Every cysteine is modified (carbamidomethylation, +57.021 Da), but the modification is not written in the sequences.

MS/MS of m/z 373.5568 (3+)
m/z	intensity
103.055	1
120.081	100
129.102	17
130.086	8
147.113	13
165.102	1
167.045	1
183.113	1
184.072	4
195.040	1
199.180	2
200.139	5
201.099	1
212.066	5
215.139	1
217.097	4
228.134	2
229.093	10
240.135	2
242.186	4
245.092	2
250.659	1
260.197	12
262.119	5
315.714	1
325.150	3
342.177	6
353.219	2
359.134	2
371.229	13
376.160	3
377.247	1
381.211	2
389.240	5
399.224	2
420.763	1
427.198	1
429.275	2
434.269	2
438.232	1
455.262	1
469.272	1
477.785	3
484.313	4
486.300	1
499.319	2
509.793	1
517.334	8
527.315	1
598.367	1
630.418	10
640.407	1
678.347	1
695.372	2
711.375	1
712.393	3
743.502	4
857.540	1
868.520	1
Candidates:
1. FNNLLKEIK - 99%
Mods: none; Elemental formula: C52H87N13O14; Backbone bonds with an ion: 8 of 8; Observed mass: 1117.649 Da
Assignments: F immonium = 120.081; y1-18 = 129.102; y1-17 = 130.086; y1 = 147.113; int(NL-28) = 200.139; int(NN-28) = 201.099; int(NL) = 228.134; int(NN) = 229.093; y2-18 = 242.186; b2-17 = 245.092; y4-17^2+ = 250.659; y2 = 260.197; b2 = 262.119; y5^2+ = 315.714; int(NNL) = 342.177; b3-17 = 359.134; y3-18 = 371.229; b3 = 376.160; y3 = 389.240; y7-17^2+ = 420.763; y7^2+ = 429.275; int(NNLL) = 455.262; y8-17^2+ = 477.785; int(LLKE) = 484.313; y8^2+ = 486.300; y4-18 = 499.319; y4 = 517.334; y5 = 630.418; y6 = 743.502; y7 = 857.540

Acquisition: Conditions of this sample: run type: standard. Peptides were fragmented with HCD. Material: synthetic peptides.